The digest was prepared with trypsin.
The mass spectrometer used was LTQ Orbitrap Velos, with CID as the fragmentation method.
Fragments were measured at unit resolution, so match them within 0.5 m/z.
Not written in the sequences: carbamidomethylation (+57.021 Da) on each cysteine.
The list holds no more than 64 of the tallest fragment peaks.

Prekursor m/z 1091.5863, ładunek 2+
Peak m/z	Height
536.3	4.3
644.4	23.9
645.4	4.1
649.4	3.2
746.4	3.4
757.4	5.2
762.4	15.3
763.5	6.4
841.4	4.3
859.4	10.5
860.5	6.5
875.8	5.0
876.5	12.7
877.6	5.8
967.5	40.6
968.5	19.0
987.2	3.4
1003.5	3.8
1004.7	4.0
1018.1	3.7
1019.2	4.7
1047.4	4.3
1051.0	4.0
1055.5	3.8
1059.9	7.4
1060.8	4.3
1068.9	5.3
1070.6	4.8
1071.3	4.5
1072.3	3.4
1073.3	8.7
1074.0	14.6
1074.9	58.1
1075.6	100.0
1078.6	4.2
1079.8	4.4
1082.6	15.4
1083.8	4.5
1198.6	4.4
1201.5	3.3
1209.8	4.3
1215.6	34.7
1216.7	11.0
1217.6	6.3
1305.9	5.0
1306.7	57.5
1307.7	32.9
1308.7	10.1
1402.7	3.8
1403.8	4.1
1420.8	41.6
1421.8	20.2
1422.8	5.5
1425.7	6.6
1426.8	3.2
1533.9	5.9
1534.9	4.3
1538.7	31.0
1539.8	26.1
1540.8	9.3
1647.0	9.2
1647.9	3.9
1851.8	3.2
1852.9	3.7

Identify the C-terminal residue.
Lysine, symbol K.

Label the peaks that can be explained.
m/z 1306.7: y12+
m/z 1420.8: y13+
m/z 967.5: y9+
m/z 1215.6: b10+
m/z 1307.7: y12+ iso1
m/z 1538.7: b13+
m/z 1539.8: b13+ iso1
m/z 644.4: y6+
m/z 1421.8: y13+ iso1
m/z 968.5: y9+ iso1
m/z 1082.6: precursor-H2O++
m/z 762.4: b6+
m/z 876.5: b7+
m/z 1216.7: b10+ iso1
m/z 859.4: b7-NH3+
m/z 1647.0: y15+
m/z 1425.7: b12+
m/z 860.5: b7-NH3+ iso1
m/z 763.5: b6+ iso1
m/z 1533.9: y14+
m/z 877.6: b7+ iso1
m/z 757.4: y7+
m/z 1198.6: b10-NH3+
m/z 1534.9: y14+ iso1
m/z 1209.8: y11+
m/z 536.3: b4+
m/z 1078.6: y10-H2O+
m/z 1403.8: y13-NH3+
m/z 645.4: y6+ iso1
m/z 1647.9: y15+ iso1
m/z 1402.7: y13-H2O+
m/z 1852.9: b16+ iso1
m/z 649.4: b5+
m/z 1851.8: b16+
m/z 1426.8: b12+ iso1

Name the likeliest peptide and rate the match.
KYEDLINPIEPIIPSESPK
Posterior probability: 99%

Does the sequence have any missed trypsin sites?
1, after K1.

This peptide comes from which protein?
Lipoprotein, putative (BB_K01, O50805), residues 69 to 87; the same sequence is also encoded elsewhere (other genes: 1).

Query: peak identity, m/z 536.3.
The peak at m/z 536.3 is the ion b4+, which here means the first 4 residues (KYED), charge 1+.